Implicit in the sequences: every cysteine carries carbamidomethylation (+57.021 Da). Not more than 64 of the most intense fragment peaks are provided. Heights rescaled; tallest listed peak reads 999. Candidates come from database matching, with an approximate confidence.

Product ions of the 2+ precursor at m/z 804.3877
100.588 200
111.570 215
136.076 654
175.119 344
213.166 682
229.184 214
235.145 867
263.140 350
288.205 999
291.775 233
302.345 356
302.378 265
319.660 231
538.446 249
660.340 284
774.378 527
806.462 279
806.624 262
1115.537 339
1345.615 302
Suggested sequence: YVTENNLNEQDIR
ID confidence: near certain
Mods: none; Elemental formula: C67H106N20O26; Cleavages seen: 6 of 12; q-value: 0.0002; Protein match: Mitochondrial aspartate-glutamate transporter AGC1 (AGC1, Q12482); Position in protein: 340-352; Measured neutral mass: 1606.761 Da
Fragment matches: 136.076 -> imm Y, 175.119 -> y1, 235.145 -> a2, 263.140 -> b2, 288.205 -> y2, 660.340 -> y5, 774.378 -> y6, 1115.537 -> y9, 1345.615 -> y11

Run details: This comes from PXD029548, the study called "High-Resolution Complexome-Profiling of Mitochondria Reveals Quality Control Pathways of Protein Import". organism=Saccharomyces cerevisiae. Mitochondria (1 mg) isolated by differential centrifugation, solubilised in 1% digitonin, separated by blue native gradient PAGE, cryo-sliced (300 µm); slices digested and analysed by LC-MS/MS on an Orbitrap Exploris 480. For digestion, trypsin was used. Mass spectrometer used: Orbitrap Exploris 480.